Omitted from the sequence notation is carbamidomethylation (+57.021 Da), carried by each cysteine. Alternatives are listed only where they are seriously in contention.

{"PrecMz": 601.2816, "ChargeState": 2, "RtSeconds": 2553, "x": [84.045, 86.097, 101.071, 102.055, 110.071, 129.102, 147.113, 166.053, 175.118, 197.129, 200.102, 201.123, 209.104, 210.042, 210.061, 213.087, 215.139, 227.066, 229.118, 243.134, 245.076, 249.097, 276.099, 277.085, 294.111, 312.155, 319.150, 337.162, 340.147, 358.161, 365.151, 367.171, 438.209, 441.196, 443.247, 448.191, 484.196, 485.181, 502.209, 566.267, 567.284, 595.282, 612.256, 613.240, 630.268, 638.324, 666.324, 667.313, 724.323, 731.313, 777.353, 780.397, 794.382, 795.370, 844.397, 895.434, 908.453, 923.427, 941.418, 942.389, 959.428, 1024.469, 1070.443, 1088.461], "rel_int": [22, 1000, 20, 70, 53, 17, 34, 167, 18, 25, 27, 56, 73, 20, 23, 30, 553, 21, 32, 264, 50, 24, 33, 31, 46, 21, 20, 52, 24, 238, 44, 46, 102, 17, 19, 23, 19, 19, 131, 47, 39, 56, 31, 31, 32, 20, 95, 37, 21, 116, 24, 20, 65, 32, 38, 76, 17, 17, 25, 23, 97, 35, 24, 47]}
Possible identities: {"IEDLTQHAQM(ox)": "almost certain, 99%"}
Mods: oxidation on M10
Elemental formula: C49H80N14O19S
Calculated monoisotopic mass: 1200.5445 Da
Precursor error: +3.5 ppm
Explained intensity: 84%
Bond coverage: 9 of 9
Protein match: Nascent polypeptide-associated complex subunit alpha (icd-2, Q86S66)
Residues: 114-123
Specificity: one end was not made by the enzyme
Peak labels:
m/z 166.053: y(1)+
m/z 294.111: y(2)+
m/z 365.151: y(3)+
m/z 502.209: y(4)+
m/z 630.268: y(5)+
m/z 731.313: y(6)+
m/z 844.397: y(7)+
m/z 959.428: y(8)+
m/z 1088.461: y(9)+
m/z 243.134: b(2)+
m/z 358.161: b(3)+
m/z 908.453: b(8)+
m/z 276.099: y(2)-H2O+
m/z 277.085: y(2)-NH3+
m/z 438.209: y(4)-CH4SO+
m/z 484.196: y(4)-H2O+
m/z 485.181: y(4)-NH3+
m/z 566.267: y(5)-CH4SO+
m/z 613.240: y(5)-NH3+
m/z 667.313: y(6)-CH4SO+
m/z 780.397: y(7)-CH4SO+
m/z 895.434: y(8)-CH4SO+
m/z 941.418: y(8)-H2O+
m/z 942.389: y(8)-NH3+
m/z 1024.469: y(9)-CH4SO+
m/z 340.147: b(3)-H2O+
m/z 215.139: a(2)+
m/z 200.102: AQ internal
m/z 201.123: DL-CO internal
m/z 209.104: HA internal
m/z 227.066: ED-H2O internal
m/z 229.118: DL internal
m/z 245.076: ED internal
m/z 337.162: QHA internal
m/z 367.171: TQH internal
m/z 84.045: imm E-H2O
m/z 86.097: imm L/I
m/z 101.071: imm Q
m/z 102.055: imm E
m/z 110.071: imm H

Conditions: The study's record names Caenorhabditis elegans and Homo sapiens. The digesting enzyme was trypsin. The instrument in this experiment was Q Exactive HF; ions were fragmented by HCD.